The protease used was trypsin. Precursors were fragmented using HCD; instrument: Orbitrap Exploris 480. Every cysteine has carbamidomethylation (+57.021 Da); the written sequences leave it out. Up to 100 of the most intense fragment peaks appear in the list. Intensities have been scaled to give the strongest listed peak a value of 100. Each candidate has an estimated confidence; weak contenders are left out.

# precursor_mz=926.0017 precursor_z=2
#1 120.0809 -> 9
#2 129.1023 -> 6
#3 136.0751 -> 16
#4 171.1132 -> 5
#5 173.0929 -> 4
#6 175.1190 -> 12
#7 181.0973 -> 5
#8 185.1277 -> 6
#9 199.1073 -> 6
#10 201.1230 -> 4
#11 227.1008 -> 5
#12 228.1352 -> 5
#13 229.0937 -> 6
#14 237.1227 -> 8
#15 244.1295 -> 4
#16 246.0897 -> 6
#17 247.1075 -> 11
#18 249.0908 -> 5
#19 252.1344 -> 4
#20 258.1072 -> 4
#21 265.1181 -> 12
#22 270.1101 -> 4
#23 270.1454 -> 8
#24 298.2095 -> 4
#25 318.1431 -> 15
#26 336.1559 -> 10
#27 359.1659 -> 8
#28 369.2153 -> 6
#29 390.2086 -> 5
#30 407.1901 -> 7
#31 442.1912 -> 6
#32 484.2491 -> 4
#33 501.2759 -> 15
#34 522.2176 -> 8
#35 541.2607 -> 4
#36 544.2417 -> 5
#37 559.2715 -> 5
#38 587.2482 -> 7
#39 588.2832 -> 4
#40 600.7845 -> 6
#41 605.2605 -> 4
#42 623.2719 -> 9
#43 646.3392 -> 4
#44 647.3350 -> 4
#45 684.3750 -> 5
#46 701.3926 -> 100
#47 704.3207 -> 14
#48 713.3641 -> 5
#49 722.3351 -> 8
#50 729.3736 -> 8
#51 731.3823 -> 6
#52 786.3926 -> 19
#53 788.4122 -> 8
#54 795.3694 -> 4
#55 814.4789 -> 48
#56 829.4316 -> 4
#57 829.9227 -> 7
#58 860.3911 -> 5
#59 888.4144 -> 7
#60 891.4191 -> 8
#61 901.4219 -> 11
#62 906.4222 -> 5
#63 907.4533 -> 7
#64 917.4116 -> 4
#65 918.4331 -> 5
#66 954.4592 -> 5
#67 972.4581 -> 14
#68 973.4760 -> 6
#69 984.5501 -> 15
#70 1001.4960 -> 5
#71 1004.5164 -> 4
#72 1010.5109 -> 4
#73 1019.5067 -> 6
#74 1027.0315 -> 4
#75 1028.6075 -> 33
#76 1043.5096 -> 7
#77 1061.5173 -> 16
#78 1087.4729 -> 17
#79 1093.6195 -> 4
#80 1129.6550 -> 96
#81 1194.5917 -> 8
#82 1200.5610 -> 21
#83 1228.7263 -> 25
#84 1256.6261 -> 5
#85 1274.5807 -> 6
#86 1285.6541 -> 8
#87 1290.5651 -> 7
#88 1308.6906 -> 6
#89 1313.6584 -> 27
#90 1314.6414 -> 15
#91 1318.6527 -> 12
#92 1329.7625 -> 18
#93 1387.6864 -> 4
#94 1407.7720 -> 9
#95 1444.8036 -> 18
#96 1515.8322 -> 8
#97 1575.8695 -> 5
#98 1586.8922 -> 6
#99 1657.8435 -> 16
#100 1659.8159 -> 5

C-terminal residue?
Arginine, written R.

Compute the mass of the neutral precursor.
With 1.00728 as the proton mass, (m/z − 1.00728) × 2 = 1849.989 Da.

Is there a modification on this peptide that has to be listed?
No, there is none to report.

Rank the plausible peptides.
YTAADTVTTLLPTLQSR (confidence 99%)

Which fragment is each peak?
imm. Y at 136.0751; int PT-CO at 171.1132; int TA at 173.0929; y1 at 175.1190; int PT-H2O at 181.0973; int PT at 199.1073; int TV at 201.1230; a2 at 237.1227; int TAA at 244.1295; b2-H2O at 247.1075; int AAD at 258.1072; b2 at 265.1181; b3-H2O at 318.1431; b3 at 336.1559; y3 at 390.2086; b4 at 407.1901; b5 at 522.2176; b6-H2O at 605.2605; b6 at 623.2719; y6-NH3 at 684.3750; y6 at 701.3926; b7-H2O at 704.3207; b7 at 722.3351; y7 at 814.4789; b9-H2O at 906.4222; b10-H2O at 1019.5067; y9 at 1028.6075; y10 at 1129.6550; y11 at 1228.7263; y12 at 1329.7625; y13 at 1444.8036; y14 at 1515.8322; y15 at 1586.8922

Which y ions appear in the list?
y1, y3, y6, y7, y9, y10, y11, y12, y13, y14 and y15.